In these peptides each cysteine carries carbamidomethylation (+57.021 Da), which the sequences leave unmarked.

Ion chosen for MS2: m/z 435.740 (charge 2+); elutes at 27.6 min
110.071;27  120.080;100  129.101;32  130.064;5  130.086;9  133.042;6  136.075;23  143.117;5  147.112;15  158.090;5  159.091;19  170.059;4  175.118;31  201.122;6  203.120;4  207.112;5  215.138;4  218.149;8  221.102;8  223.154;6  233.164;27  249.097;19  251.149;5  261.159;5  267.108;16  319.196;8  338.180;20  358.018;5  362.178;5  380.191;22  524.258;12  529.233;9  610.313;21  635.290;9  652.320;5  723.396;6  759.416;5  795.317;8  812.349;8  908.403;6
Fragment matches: 147.11: y1 +K | 218.15: y2 +A | 319.20: y3 +T | 610.31: y6 +SGF | 723.40: y7 +L | 261.16: b2 +FL | 129.10: y1-H2O | 130.09: y1-NH3 | 201.12: y2-NH3 | 233.16: a2 | 120.08: imm. F
Candidate: FLSGFTAK
Estimated confidence: 0.99
PTMs: none | Elemental formula: C42H63N9O11 | Monoisotopic mass: 869.4647 Da | Cleavages seen: 5 of 7 | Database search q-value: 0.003 | Neutral mass: 869.465 Da | Cleavage: one end was not made by the enzyme | Residues whose order the peaks leave open: S3-F5

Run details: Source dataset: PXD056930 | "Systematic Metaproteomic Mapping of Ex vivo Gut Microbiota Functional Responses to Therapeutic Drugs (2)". Conditions of this sample: organism: human gut metagenome; material: feces (ex vivo cultured gut microbiota). Digested with trypsin. Peptides were fragmented with HCD and the spectra were recorded on Orbitrap Exploris 480.